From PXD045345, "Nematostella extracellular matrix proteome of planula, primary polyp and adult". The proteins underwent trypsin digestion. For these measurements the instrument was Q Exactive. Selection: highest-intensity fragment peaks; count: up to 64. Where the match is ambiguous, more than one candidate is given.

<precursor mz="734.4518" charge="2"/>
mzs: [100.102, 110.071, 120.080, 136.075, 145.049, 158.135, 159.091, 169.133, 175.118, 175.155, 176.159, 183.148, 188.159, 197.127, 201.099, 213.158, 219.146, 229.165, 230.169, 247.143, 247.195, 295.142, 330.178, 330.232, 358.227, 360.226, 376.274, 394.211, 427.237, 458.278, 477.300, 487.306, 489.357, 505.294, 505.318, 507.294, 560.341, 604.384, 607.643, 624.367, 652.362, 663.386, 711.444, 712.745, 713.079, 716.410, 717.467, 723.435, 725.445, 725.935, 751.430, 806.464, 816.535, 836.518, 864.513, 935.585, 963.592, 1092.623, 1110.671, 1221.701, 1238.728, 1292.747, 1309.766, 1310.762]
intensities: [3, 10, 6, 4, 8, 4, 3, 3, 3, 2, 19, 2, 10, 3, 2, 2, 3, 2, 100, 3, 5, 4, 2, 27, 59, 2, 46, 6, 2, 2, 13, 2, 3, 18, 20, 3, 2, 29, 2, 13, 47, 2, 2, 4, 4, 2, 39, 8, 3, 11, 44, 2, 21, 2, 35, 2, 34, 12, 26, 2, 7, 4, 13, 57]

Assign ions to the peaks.
376.274 [y1] | 505.318 [y2] | 604.384 [y3] | 717.467 [y4] | 816.535 [y5] | 1110.671 [y7] | 358.227 [b1] | 505.294 [b2] | 652.362 [b3] | 751.430 [b4] | 864.513 [b5] | 1092.623 [b7] | 487.306 [y2-H2O] | 330.232 [a1] | 477.300 [a2] | 624.367 [a3] | 723.435 [a4] | 836.518 [a5] | 725.445 [prec-H2O^2] | 725.935 [prec-NH3^2] | 213.158 [internal VL] | 219.146 [internal FV-CO] | 247.143 [internal FV] | 295.142 [internal FF] | 360.226 [internal FVL] | 394.211 [internal FFV] | 507.294 [internal FFVL] | 120.080 [Imm-F] | 230.169 [intact tag]

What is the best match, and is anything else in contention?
{"[TMT6plex]-QFFVLVEK[TMT6plex]": 0.99}

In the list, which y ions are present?
y1, y2, y3, y4, y5 and y7.

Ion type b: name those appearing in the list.
b1, b2, b3, b4, b5 and b7.